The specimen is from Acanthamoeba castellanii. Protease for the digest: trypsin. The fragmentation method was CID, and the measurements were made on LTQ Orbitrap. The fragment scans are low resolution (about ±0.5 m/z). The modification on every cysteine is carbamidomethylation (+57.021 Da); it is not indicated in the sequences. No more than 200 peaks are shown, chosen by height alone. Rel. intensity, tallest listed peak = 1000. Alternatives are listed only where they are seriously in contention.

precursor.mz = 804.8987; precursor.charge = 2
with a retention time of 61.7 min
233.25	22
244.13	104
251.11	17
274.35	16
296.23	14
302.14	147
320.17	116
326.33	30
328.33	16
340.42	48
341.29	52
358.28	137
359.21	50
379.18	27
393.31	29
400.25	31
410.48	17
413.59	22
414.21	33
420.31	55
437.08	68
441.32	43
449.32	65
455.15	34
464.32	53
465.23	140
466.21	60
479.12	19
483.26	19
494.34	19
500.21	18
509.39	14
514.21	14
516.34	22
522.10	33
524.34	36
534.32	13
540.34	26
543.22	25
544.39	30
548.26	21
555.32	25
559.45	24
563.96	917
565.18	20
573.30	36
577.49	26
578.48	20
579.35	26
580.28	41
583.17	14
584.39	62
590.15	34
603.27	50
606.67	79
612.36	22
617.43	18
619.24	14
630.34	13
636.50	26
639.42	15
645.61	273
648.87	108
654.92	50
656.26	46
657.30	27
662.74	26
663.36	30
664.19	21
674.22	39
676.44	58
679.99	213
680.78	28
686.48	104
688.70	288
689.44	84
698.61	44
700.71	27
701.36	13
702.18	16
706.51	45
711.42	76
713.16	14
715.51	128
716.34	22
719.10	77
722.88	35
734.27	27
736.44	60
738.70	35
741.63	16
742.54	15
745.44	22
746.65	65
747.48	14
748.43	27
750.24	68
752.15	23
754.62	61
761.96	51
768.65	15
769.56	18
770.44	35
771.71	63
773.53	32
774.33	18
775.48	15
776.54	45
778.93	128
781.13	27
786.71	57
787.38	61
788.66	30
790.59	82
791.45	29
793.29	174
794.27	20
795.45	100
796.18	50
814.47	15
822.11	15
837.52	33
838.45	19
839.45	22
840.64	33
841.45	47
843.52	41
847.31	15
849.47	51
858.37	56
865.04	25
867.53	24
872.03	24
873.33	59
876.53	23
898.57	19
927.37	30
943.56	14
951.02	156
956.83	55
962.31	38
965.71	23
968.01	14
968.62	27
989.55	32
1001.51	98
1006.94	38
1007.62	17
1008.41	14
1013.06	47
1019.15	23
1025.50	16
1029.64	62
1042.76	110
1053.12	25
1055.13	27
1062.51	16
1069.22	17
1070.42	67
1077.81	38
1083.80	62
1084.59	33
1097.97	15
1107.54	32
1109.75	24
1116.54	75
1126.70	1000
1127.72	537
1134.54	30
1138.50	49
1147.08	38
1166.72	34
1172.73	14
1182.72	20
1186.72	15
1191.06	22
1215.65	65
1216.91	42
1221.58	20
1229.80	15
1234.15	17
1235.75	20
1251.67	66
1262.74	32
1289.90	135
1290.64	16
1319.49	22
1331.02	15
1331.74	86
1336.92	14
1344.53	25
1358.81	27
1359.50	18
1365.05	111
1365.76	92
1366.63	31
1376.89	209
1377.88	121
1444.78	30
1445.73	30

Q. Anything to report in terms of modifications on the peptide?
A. No.

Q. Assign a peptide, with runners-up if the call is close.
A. TMSYPWQMLLNPK 0.99

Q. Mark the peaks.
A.
* 244.13 = y2 +PK
* 358.28 = y3 +N
* 584.39 = y5 +LL
* 715.51 = y6 +M
* 843.52 = y7 +Q
* 1029.64 = y8 +W
* 1126.70 = y9 +P
* 563.96 = y9(2+)
* 1289.90 = y10 +Y
* 645.61 = y10(2+)
* 1376.89 = y11 +S
* 233.25 = b2 +TM
* 320.17 = b3 +S
* 580.28 = b5 +YP
* 1138.50 = b9
* 1251.67 = b10 +L
* 1365.76 = b11 +N
* 341.29 = y3-NH3
* 1358.81 = y11-H2O
* 679.99 = y11-H2O(2+)
* 302.14 = b3-H2O
* 465.23 = b4-H2O
* 748.43 = b6-H2O
* 876.53 = b7-H2O
* 1444.78 = b12-H2O
* 466.21 = b4-H2O 13C
* 716.34 = y6 13C
* 1127.72 = y9 13C
* 1366.63 = b11 13C
* 1377.88 = y11 13C

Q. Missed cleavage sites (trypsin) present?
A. No missed sites.

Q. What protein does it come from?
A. linoleate 8R-lipoxygenase (ACA1_097600, L8GJT1), residues 409 to 421.